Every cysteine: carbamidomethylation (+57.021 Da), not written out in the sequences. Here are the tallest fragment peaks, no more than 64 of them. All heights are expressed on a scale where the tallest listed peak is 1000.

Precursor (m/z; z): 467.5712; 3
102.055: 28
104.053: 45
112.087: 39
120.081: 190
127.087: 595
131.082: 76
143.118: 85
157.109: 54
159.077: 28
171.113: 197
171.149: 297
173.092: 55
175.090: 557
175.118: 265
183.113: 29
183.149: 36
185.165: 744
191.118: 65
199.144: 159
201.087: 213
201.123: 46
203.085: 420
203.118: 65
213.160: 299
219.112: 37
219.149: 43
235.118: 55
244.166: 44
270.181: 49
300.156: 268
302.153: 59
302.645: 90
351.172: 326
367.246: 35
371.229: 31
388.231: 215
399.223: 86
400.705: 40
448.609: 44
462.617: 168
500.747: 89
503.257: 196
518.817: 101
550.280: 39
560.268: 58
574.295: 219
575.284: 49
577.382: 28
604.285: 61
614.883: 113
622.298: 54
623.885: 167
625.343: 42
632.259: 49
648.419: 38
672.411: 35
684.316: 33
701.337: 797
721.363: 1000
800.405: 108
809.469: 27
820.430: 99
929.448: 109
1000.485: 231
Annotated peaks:
175.118 y1
604.285 y4
302.645 y4++
701.337 y5
351.172 y5++
800.405 y6
400.705 y6++
929.448 y7
1000.485 y8
500.747 y8++
550.280 y9++
203.085 b2
302.153 b3
157.109 y1-H2O
684.316 y5-NH3
175.090 a2
270.181 internal VVA
300.156 internal VAE
399.223 internal VVAE
102.055 Imm-E
104.053 Imm-M
112.087 Imm-R-NH3
Call: AMVVAEVPHYER - near certain, 99%
Modifications: none
Theoretical neutral mass: 1399.6918 Da
Precursor mass error: -0.0 ppm
Share of listed intensity explained: 38%
Protein: Methyltransferase (FRAAL6820, Q0RAU7)
Location: 13-24
Taxon: Frankia alni
Precursor neutral mass: 1399.692 Da
Order not fixed by the main ion series: A1-M2, H9-E11

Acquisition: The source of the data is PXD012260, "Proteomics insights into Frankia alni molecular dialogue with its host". The biological source of the sample is Frankia alni ACN14a. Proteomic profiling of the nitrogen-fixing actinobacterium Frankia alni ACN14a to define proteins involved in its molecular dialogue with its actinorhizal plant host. Recorded for this sample: strain: ACN14a. Digestion was done with trypsin. Tandem mass spectra were obtained on Q Exactive.